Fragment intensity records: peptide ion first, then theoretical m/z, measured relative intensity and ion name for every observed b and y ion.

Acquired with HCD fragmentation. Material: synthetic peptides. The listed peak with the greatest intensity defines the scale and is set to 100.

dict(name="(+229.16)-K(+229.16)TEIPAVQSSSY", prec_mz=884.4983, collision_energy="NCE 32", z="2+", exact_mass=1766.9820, peak_list={182.081: (7, "y1"), 269.113: (12, "y2"), 356.145: (2, "y3"), 443.177: (2, "y4"), 549.850: (100, "b6^2+"), 571.236: (5, "y5"), 587.428: (10, "b1"), 599.384: (69, "b7^2+"), 663.413: (71, "b8^2+"), 688.476: (4, "b2"), 706.929: (25, "b9^2+"), 750.445: (9, "b10^2+"), 793.961: (5, "b11^2+"), 817.518: (54, "b3"), 838.394: (10, "y8"), 930.602: (64, "b4"), 1027.655: (3, "b5"), 1098.692: (29, "b6"), 1197.761: (30, "b7"), 1325.819: (9, "b8"), 1412.851: (2, "b9")})

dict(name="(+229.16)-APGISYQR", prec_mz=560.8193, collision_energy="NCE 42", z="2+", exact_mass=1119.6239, peak_list={175.119: (74, "y1"), 301.207: (100, "b1"), 303.178: (8, "y2"), 398.260: (2, "b2"), 410.719: (4, "y7^2+"), 455.282: (28, "b3"), 466.241: (6, "y3"), 553.273: (8, "y4"), 568.366: (23, "b4"), 655.398: (27, "b5"), 666.357: (2, "y5"), 723.378: (7, "y6"), 818.461: (5, "b6"), 820.431: (46, "y7")})

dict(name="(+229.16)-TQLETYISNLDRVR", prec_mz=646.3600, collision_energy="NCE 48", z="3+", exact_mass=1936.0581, peak_list={175.119: (58, "y1"), 215.648: (29, "y3^2+"), 273.161: (1, "y4^2+"), 274.187: (32, "y2"), 329.703: (2, "y5^2+"), 331.218: (36, "b1"), 386.725: (3, "y6^2+"), 430.288: (19, "y3"), 459.276: (100, "b2"), 486.783: (3, "y8^2+"), 568.315: (2, "y9^2+"), 572.361: (46, "b3"), 658.399: (1, "y5"), 701.403: (56, "b4"), 772.442: (1, "y6"), 802.451: (25, "b5"), 859.474: (3, "y7"), 965.514: (4, "b6")})

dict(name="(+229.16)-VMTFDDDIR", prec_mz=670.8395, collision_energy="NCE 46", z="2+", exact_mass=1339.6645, peak_list={175.119: (75, "y1"), 288.203: (100, "y2"), 329.239: (29, "b1"), 403.230: (8, "y3"), 460.279: (15, "b2"), 518.257: (5, "y4"), 561.327: (14, "b3"), 708.395: (2, "b4"), 823.422: (3, "b5"), 938.449: (3, "b6"), 1053.476: (2, "b7")})

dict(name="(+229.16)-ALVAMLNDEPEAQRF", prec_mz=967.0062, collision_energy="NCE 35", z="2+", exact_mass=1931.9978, peak_list={301.207: (80, "b1"), 414.291: (100, "b2"), 513.360: (66, "b3"), 521.283: (28, "y4"), 584.397: (73, "b4"), 715.437: (45, "b5"), 747.378: (70, "y6"), 828.521: (20, "b6"), 876.421: (78, "y7"), 884.467: (9, "b14^2+"), 942.564: (6, "b7"), 1057.591: (32, "b8"), 1105.491: (16, "y9"), 1186.634: (23, "b9"), 1218.575: (16, "y10"), 1349.615: (10, "y11"), 1420.653: (28, "y12"), 1519.721: (15, "y13"), 1632.805: (7, "y14")})

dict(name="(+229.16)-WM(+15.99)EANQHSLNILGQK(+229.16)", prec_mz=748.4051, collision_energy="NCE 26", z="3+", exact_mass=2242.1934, peak_list={376.276: (22, "y1"), 416.250: (2, "b1"), 504.334: (16, "y2"), 551.345: (1, "y8^2+"), 561.356: (100, "y3"), 571.766: (32, "b7^2+"), 615.282: (50, "b8^2+"), 619.875: (11, "y9^2+"), 671.824: (22, "b9^2+"), 674.440: (97, "y4"), 683.904: (1, "y10^2+"), 692.328: (5, "b3"), 728.846: (87, "b10^2+"), 740.925: (2, "y11^2+"), 785.388: (88, "b11^2+"), 787.524: (25, "y5"), 841.930: (38, "b12^2+"), 870.440: (8, "b13^2+"), 877.408: (6, "b5"), 901.567: (40, "y6"), 914.483: (3, "y14^2+"), 934.470: (5, "b14^2+"), 1005.466: (20, "b6"), 1014.651: (19, "y7"), 1101.683: (21, "y8"), 1142.525: (4, "b7"), 1238.742: (2, "y9")})

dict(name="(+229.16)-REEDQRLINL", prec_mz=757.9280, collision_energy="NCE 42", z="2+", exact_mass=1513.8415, peak_list={246.145: (12, "y2"), 386.271: (23, "b1"), 444.225: (7, "b5^2+"), 515.314: (9, "b2"), 522.275: (29, "b6^2+"), 578.817: (5, "b7^2+"), 628.414: (3, "y5"), 635.359: (11, "b8^2+"), 644.357: (40, "b3"), 692.381: (9, "b9^2+"), 756.473: (90, "y6"), 759.383: (100, "b4"), 871.500: (4, "y7"), 887.442: (12, "b5"), 1000.542: (4, "y8"), 1129.585: (6, "y9")})

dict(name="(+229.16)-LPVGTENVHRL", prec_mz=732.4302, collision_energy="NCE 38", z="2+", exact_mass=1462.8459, peak_list={288.203: (5, "y2"), 343.254: (97, "b1"), 425.262: (7, "y3"), 440.307: (4, "b2"), 524.330: (3, "y4"), 539.375: (5, "b3"), 561.307: (7, "y10^2+"), 588.832: (2, "b9^2+"), 596.397: (3, "b4"), 638.373: (13, "y5"), 666.883: (9, "b10^2+"), 697.445: (2, "b5"), 767.416: (3, "y6"), 826.487: (4, "b6"), 868.464: (3, "y7"), 925.485: (14, "y8"), 940.530: (9, "b7"), 1024.553: (6, "y9"), 1039.599: (8, "b8"), 1121.606: (100, "y10"), 1176.657: (3, "b9")})

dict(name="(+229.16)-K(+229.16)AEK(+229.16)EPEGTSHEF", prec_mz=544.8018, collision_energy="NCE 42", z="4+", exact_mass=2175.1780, peak_list={166.086: (59, "y1"), 294.218: (14, "b1^2+"), 329.736: (7, "b2^2+"), 382.260: (13, "b4^3+"), 394.258: (16, "b3^2+"), 425.274: (77, "b5^3+"), 432.188: (11, "y3"), 457.625: (12, "b6^3+"), 500.639: (72, "b7^3+"), 519.647: (73, "b8^3+"), 553.329: (100, "b9^3+"), 572.886: (6, "b4^2+"), 582.340: (72, "b10^3+"), 587.428: (11, "b1"), 637.408: (38, "b5^2+"), 750.455: (22, "b7^2+"), 778.966: (25, "b8^2+"), 787.508: (9, "b3"), 829.490: (20, "b9^2+"), 873.006: (9, "b10^2+")})

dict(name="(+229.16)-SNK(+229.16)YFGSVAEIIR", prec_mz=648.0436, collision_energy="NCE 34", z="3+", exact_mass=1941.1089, peak_list={175.119: (52, "y1"), 288.203: (4, "y2"), 317.202: (6, "b1"), 394.755: (17, "b3^2+"), 401.287: (22, "y3"), 431.245: (4, "b2"), 476.287: (27, "b4^2+"), 530.330: (2, "y4"), 549.821: (29, "b5^2+"), 578.332: (12, "b6^2+"), 601.367: (8, "y5"), 621.848: (25, "b7^2+"), 671.382: (30, "b8^2+"), 700.435: (4, "y6"), 706.901: (35, "b9^2+"), 756.443: (4, "y11^2+"), 771.422: (100, "b10^2+"), 787.467: (4, "y7"), 813.464: (7, "y12^2+"), 827.964: (34, "b11^2+"), 844.489: (19, "y8"), 884.506: (15, "b12^2+"), 991.557: (13, "y9"), 1154.620: (5, "y10"), 1155.656: (3, "b6")})

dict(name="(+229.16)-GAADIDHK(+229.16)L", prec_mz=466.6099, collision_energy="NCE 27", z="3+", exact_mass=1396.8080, peak_list={132.102: (5, "y1"), 313.713: (71, "y3^2+"), 371.226: (29, "y4^2+"), 427.768: (62, "y5^2+"), 429.266: (24, "b3"), 455.235: (48, "b7^2+"), 489.360: (62, "y2"), 544.293: (100, "b4"), 626.419: (19, "y3"), 657.377: (14, "b5"), 741.446: (10, "y4"), 772.404: (71, "b6")})

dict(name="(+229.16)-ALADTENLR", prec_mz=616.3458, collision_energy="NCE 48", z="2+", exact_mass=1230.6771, peak_list={175.119: (100, "y1"), 288.203: (17, "y2"), 301.207: (92, "b1"), 402.246: (27, "y3"), 414.291: (54, "b2"), 485.328: (36, "b3"), 531.289: (8, "y4"), 600.355: (96, "b4"), 632.336: (50, "y5"), 701.403: (18, "b5"), 747.363: (5, "y6"), 818.400: (5, "y7"), 830.446: (13, "b6"), 931.484: (4, "y8"), 944.489: (5, "b7")})

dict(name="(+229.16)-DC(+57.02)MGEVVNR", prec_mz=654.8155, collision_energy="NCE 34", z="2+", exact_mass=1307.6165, peak_list={175.119: (95, "y1"), 289.162: (12, "y2"), 345.197: (61, "b1"), 388.230: (12, "y3"), 487.299: (48, "y4"), 505.228: (22, "b2"), 616.341: (4, "y5"), 636.268: (23, "b3"), 673.363: (21, "y6"), 693.290: (20, "b4"), 804.403: (13, "y7"), 822.332: (100, "b5"), 921.401: (65, "b6"), 964.434: (46, "y8"), 1020.469: (28, "b7"), 1134.512: (22, "b8")})

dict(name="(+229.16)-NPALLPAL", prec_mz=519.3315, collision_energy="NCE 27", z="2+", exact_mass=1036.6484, peak_list={132.102: (2, "y1"), 203.139: (3, "y2"), 300.192: (81, "y3"), 344.213: (5, "b1"), 413.276: (4, "y4"), 512.303: (7, "b3"), 597.397: (2, "y6"), 625.387: (46, "b4"), 738.471: (100, "b5"), 906.561: (3, "b7")})